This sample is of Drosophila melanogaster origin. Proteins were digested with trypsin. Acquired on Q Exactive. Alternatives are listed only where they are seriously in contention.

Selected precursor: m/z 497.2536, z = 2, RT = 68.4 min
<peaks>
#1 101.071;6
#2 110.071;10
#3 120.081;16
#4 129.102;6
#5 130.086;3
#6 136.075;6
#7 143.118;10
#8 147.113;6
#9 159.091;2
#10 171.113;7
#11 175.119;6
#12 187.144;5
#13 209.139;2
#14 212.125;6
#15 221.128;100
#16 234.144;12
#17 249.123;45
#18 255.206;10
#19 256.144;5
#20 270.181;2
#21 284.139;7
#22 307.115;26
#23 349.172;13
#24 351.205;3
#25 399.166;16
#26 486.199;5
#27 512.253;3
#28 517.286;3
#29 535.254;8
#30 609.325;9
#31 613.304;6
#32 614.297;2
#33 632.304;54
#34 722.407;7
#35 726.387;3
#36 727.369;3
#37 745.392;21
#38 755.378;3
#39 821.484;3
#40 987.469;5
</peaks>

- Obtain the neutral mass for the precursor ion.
  992.493 Da, found by subtracting 1.00728 from the m/z and multiplying the difference by 2.

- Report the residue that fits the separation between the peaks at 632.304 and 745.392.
  Gap: 113.088 | Match: leucine or isoleucine (L/I) | Residue mass: 113.084

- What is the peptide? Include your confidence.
  * TFLPWDSK | 99%

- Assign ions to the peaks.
  y1 +K (147.113), y2 +S (234.144), y3 +D (349.172), y4 +W (535.254), y5 +P (632.304), y6 +L (745.392), b2 +TF (249.123), y1-18 (129.102), y1-17 (130.086), y5-18 (614.297), a2 (221.128), int. PW-28 (256.144), int. PW (284.139), int. PWD (399.166), int. PWDS (486.199), int. LPWD (512.253), Imm-F (120.081), Imm-W (159.091)

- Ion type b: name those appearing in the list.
  b2.